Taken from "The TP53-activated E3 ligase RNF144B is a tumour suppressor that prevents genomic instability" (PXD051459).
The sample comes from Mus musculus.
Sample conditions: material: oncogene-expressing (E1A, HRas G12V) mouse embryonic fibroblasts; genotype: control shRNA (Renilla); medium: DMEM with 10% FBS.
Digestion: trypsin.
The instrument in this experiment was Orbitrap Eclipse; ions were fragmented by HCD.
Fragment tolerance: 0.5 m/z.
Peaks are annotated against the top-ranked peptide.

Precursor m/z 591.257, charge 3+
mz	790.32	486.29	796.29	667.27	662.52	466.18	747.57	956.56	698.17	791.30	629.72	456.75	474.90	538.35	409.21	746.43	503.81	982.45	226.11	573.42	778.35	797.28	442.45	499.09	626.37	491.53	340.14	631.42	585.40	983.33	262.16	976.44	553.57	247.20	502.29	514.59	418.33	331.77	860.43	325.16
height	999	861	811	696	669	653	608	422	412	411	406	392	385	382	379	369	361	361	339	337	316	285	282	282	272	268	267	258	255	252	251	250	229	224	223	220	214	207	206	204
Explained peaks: 409.21 [y_3] | 538.35 [y_4] | 667.27 [y_5] | 796.29 [y_6] | 982.45 [y_7] | 491.53 [y_7(2+)] | 418.33 [b_4] | 331.77 [b_6(2+)] | 790.32 [b_7] | 976.44 [b_8] | 262.16 [y_2 or b_3] | 553.57 [b_9(2+) or y_12(3+)] | 585.40 [precursor-H2O(3+)] | 791.30 [b_7+i] | 797.28 [y_6+i] | 983.33 [y_7+i]
Peptide: GGFREDQWEEEFDK, 99%
PTMs: none; Elemental formula: C78H106N20O28; Calculated mass: 1770.7485 Da; Matched intensity: 41%; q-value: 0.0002; From protein: Tetratricopeptide repeat protein 4 (Ttc4, Q8R3H9); Position in protein: 28-41; Neutral mass: 1770.749 Da; Stretches of unproven order: G1-R4, E5-D6, F12-K14